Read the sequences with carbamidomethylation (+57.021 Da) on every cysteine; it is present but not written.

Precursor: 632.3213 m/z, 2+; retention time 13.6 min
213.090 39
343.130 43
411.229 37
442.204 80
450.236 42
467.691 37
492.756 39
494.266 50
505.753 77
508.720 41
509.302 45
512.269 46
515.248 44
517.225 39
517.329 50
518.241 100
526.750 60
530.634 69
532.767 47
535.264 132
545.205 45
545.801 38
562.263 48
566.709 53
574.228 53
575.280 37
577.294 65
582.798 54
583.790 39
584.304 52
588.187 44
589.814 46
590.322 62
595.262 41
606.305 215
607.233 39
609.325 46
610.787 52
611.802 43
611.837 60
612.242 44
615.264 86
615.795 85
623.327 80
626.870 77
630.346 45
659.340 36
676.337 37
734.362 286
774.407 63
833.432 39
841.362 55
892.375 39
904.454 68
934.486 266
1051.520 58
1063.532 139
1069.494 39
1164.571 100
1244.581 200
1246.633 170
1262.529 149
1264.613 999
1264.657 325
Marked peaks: {"734.362": "y7", "934.486": "y9", "606.305": "y6", "1063.532": "y10", "535.264": "y5", "518.241": "y5-NH3", "1164.571": "y11", "623.327": "parent-H2O 2+", "582.798": "y11 2+", "512.269": "b5-H2O", "833.432": "y8"}
Peptide: VTETVQAN(+0.98)SSVK (favoured, 75%)

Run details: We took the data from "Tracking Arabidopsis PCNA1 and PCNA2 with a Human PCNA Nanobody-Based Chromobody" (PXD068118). Source species: Arabidopsis thaliana. The study tests whether a human PCNA nanobody-based chromobody can track the two Arabidopsis PCNA isoforms, and whether AtPCNA1 and AtPCNA2 form a complex. Flower buds from plants expressing PCNA1-TagRFP and from wild-type Col-0 controls were cross-linked and immunoprecipitated with RFP-Trap beads, and the co-purified proteins were identified by mass spectrometry. The sample: material: flower buds; genotype: pPCNA1-PCNA1-TagRFP expressing; treatment: pull-down with RFP-Trap; extract: formaldehyde cross-linked RFP-Trap immunoprecipitate. Enzyme used for proteolysis: trypsin. Data were collected on timsTOF Pro 2.